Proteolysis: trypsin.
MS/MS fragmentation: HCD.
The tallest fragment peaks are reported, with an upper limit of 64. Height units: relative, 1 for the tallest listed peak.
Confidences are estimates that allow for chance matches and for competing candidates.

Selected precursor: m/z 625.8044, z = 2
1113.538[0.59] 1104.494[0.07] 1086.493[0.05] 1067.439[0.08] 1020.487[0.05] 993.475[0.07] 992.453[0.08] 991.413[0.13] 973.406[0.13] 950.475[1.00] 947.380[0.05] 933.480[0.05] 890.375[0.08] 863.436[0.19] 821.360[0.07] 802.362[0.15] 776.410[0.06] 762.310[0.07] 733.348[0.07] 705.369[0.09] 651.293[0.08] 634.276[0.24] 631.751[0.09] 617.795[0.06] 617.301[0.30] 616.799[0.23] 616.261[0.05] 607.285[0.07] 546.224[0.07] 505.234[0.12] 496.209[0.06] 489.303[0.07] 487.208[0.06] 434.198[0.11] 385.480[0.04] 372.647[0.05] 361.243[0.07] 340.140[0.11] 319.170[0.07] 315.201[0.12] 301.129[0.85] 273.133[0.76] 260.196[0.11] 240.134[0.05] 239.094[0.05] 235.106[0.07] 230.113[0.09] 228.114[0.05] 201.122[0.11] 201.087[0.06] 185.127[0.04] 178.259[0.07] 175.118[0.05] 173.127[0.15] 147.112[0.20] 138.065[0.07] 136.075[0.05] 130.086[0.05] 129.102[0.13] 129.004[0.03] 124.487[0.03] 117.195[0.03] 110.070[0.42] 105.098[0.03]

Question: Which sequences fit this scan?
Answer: HYSSASEQTLK - 99%

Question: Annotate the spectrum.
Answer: 147.112 [y1+ +K], 260.196 [y2+ +L], 361.243 [y3+ +T], 489.303 [y4+ +Q], 705.369 [y6+ +SE], 776.410 [y7+ +A], 863.436 [y8+ +S], 950.475 [y9+ +S], 1113.538 [y10+ +Y], 301.129 [b2+ +HY], 546.224 [b5+ +SSA], 762.310 [b7+ +SE], 890.375 [b8+ +Q], 991.413 [b9+ +T], 496.209 [b9++], 1104.494 [b10+ +L], 129.102 [y1-H2O+], 130.086 [y1-NH3+], 372.647 [b7-H2O++], 973.406 [b9-H2O+], 487.208 [b9-H2O++], 1086.493 [b10-H2O+], 273.133 [a2+], 616.799 [parent-H2O++], 617.301 [parent-NH3++], 230.113 [QT internal], 110.070 [Imm-H], 136.075 [Imm-Y]